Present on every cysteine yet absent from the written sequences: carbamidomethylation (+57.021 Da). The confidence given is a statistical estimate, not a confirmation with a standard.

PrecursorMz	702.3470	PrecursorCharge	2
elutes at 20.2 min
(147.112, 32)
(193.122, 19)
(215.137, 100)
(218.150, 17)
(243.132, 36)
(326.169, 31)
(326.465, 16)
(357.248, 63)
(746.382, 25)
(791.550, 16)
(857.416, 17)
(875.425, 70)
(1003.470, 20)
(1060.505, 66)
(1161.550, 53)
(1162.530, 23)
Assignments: 147.112 (y1) | 357.248 (y3) | 746.382 (y6) | 875.425 (y7) | 1060.505 (y9) | 1161.550 (y10) | 243.132 (b2) | 857.416 (y7-H2O) | 326.169 (b3-H2O) | 215.137 (a2)
Proposed peptide: ELTGQECTQPIK
Match confidence: confident
Modified residues: only the fixed ones
Precursor error: +2.3 ppm
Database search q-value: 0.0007
Species: Caenorhabditis elegans
Order not fixed by the main ion series: E1-L2, G4-Q5, C7-Q9, P10-I11

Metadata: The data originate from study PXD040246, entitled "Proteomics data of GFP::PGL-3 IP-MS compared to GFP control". The material is from Caenorhabditis elegans. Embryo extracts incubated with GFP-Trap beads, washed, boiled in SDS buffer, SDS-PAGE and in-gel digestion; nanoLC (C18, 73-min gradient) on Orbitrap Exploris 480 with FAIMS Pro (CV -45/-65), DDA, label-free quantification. Conditions of this sample: material: embryos; treatment: heat stress (26 °C); extract: GFP-Trap immunoprecipitation. Digestion protease: trypsin. Acquisition: HCD on Orbitrap Exploris 480.